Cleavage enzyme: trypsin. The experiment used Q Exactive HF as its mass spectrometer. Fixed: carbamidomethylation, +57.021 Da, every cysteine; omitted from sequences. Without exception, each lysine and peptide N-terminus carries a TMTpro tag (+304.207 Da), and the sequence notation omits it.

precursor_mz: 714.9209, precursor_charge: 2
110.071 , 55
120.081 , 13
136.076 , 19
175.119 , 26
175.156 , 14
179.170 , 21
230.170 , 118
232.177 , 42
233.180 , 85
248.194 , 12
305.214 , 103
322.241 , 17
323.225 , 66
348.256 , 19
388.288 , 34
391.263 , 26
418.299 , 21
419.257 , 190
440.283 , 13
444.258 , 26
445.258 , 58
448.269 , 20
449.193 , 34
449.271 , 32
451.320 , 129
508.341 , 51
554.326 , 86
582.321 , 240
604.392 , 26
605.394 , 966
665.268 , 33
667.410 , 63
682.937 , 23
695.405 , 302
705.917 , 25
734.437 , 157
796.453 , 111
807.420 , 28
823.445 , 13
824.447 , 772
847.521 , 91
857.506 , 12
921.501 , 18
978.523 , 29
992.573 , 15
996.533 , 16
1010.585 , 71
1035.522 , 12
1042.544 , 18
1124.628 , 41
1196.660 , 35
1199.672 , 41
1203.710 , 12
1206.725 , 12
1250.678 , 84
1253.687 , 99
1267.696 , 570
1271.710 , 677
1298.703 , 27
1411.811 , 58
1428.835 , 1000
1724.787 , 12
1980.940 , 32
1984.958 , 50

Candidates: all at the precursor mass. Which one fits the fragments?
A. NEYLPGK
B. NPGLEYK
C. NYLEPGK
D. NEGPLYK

The answer is C, NYLEPGK. Matched ions (b and y): 8 for A, 4 for B, 12 for C and 4 for D.

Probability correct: 0.99
Peak annotations: 1428.835 is prec, 605.394 is y3, 824.447 is b4, 695.405 is b3, 582.321 is b2, 419.257 is b1, 734.437 is y4, 451.320 is y1, 796.453 is a4, 305.214 is whole tag, 847.521 is y5, 554.326 is a2, 1010.585 is y6, 667.410 is a3, 508.341 is y2, 978.523 is b6, 807.420 is b4-NH3, 391.263 is a1, 705.917 is prec-H2O^2, 136.076 is imm Y, 921.501 is b5, 992.573 is y6-H2O